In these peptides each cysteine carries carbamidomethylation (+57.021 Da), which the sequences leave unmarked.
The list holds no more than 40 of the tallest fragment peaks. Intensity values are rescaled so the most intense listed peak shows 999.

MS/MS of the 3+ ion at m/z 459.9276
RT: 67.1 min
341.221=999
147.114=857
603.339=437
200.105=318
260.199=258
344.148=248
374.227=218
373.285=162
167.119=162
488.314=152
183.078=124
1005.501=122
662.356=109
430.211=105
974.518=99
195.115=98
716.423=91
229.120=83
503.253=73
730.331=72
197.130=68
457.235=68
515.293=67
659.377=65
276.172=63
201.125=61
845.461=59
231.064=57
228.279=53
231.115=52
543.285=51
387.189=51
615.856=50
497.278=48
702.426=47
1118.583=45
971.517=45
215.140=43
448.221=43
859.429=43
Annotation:
| m/z | ion |
|---|---|
| 147.114 | y1 |
| 201.125 | internal-ID-CO |
| 229.120 | internal-ID |
| 231.064 | internal-DD |
| 260.199 | y2 |
| 276.172 | b2 |
| 344.148 | internal-IDD |
| 373.285 | y3 |
| 387.189 | internal-KEE |
| 457.235 | internal-IDDL |
| 488.314 | y4 |
| 503.253 | b8++ |
| 603.339 | y5 |
| 615.856 | y10++ |
| 662.356 | b5 |
| 716.423 | y6 |
| 845.461 | y7 |
| 974.518 | y8 |
| 1005.501 | b8 |
| 1118.583 | b9 |
Possible identities:
#1 FKKEEIDDLLK (prob. 0.99)
Molecular formula: C63H104N14O20 | Theoretical neutral mass: 1376.7551 Da | Error: +4.2 ppm | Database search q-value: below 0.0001 | Measured neutral mass: 1376.761 Da | Residues the ladder does not order: none

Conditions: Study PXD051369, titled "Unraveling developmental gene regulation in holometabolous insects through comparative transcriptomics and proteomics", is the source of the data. The sample under study is from Bombyx mori. Experimental condition: material: whole animal; time: egg, freshly laid (white); stage: egg. The digest was prepared with trypsin. Instrument = Orbitrap Exploris 480; fragmentation = HCD.